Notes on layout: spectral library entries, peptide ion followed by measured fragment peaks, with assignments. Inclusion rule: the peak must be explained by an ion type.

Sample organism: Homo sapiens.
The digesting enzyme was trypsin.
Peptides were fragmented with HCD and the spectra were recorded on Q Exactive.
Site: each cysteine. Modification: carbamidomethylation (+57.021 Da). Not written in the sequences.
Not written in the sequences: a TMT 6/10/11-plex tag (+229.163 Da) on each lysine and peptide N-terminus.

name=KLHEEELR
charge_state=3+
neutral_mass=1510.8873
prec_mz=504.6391
Ion m/z, Relative intensity, assignment
110.0713, 24, imm(H)
158.0923, 20, y1-NH3
175.1189, 78, y1
230.1702, 30, whole tag
271.1775, 13, y2-NH3
288.2032, 100, y2
350.7614, 16, b2 2+
417.2465, 15, y3
419.2903, 24, b3 2+
483.8115, 30, b4 2+
546.2897, 21, y4
548.3332, 24, b5 2+
612.8561, 20, b6 2+
675.3314, 15, y5
812.3895, 11, y6
925.4764, 13, y7
Certainty: high, 99%

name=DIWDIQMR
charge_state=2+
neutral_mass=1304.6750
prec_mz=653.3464
Ion m/z, Relative intensity, assignment
158.0924, 16, y1-NH3
175.1189, 43, y1
230.1702, 49, whole tag
289.1329, 10, y2-NH3
306.1598, 8, y2
345.1973, 31, b1
458.2815, 19, b2
547.3030, 58, y4
644.3588, 10, b3
662.3287, 8, y5
759.3891, 100, b4
848.4058, 11, y6
872.4741, 19, b5
961.4926, 28, y7
1000.5340, 13, b6
Certainty: high, 99%